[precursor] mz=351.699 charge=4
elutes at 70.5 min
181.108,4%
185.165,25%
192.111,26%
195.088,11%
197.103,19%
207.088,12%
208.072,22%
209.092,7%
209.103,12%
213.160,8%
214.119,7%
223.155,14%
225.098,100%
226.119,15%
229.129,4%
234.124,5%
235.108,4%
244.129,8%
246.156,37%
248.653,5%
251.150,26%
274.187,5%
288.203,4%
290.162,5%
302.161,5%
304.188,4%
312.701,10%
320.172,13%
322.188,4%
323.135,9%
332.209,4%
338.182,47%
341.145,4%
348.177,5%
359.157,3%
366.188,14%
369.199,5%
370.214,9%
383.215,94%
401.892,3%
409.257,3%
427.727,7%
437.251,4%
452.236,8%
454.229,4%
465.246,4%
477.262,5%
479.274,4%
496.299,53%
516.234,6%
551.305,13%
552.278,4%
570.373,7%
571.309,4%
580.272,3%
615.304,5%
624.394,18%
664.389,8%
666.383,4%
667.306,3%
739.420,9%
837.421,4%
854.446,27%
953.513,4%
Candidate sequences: {"LSHLVDDKIHAR": "99%"}
Mods: none | Monoisotopic mass: 1402.7681 Da | Share of listed intensity explained: 77% | Source protein: DNA-directed RNA polymerase subunit beta (rpoB, Q8KG15) | Species: Chlorobaculum tepidum
Ion assignments: 181.108 -> HA-CO internal | 185.165 -> LV-CO internal | 192.111 -> y3(2+) | 197.103 -> SH-CO internal | 207.088 -> SH-H2O internal | 209.103 -> HA internal | 213.160 -> LV internal | 223.155 -> HL-CO internal | 225.098 -> SH internal | 229.129 -> y2-NH3 | 244.129 -> DK internal | 246.156 -> y2 | 248.653 -> y4(2+) | 251.150 -> HL internal | 304.188 -> y5-NH3(2+) | 312.701 -> y5(2+) | 320.172 -> b3-H2O | 322.188 -> IHA internal | 338.182 -> b3 | 359.157 -> DDK internal | 366.188 -> y3-NH3 | 370.214 -> y6(2+) | 383.215 -> y3 | 401.892 -> y10(3+) | 427.727 -> y7(2+) | 437.251 -> SHLV internal | 465.246 -> HLVD internal | 477.262 -> y8(2+) | 479.274 -> y4-NH3 | 496.299 -> y4 | 571.309 -> b10-NH3(2+) | 624.394 -> y5 | 739.420 -> y6 | 837.421 -> y7-NH3 | 854.446 -> y7 | 953.513 -> y8

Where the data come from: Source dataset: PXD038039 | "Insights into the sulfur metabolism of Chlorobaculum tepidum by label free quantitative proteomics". Origin (species): Chlorobaculum tepidum TLS. Sample details: material: whole cell lysate; time: 20 hours post incubation. Proteolysis was carried out with trypsin. Fragmentation by HCD.